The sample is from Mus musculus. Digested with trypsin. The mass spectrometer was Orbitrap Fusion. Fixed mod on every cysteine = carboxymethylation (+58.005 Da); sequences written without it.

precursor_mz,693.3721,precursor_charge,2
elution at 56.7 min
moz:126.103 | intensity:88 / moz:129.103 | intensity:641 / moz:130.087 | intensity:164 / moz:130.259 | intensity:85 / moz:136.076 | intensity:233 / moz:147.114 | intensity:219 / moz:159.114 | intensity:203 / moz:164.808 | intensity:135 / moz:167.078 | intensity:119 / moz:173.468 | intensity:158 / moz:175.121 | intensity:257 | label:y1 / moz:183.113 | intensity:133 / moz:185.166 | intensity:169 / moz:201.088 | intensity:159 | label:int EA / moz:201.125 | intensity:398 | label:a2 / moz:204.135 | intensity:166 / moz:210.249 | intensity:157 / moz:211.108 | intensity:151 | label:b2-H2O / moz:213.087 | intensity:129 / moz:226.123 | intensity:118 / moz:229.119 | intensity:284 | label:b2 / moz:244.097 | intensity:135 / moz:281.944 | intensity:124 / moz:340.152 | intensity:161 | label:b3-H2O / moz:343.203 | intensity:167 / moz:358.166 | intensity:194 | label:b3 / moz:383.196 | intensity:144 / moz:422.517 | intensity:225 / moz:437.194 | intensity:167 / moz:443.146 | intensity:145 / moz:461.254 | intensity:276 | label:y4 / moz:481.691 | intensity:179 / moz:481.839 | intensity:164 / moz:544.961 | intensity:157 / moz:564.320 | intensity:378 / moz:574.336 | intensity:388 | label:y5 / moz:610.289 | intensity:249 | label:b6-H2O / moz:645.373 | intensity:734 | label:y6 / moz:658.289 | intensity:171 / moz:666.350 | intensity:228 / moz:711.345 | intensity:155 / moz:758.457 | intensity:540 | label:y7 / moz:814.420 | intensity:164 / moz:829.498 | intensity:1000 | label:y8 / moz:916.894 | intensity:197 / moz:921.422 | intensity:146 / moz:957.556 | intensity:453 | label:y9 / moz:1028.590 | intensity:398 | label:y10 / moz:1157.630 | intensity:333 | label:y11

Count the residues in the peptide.
Peptide length = 13 residues.

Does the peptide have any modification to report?
No modification to report.

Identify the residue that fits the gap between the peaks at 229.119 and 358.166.
Subtraction gives 129.047, which matches the residue mass of glutamate (E) (129.043).

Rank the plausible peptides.
1. EVEAQALALATNR - 0.99

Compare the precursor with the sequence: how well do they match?
With a calculated m/z of 693.3728, the error comes to -1.0 ppm.

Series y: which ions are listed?
y1, y4, y5, y6, y7, y8, y9, y10 and y11.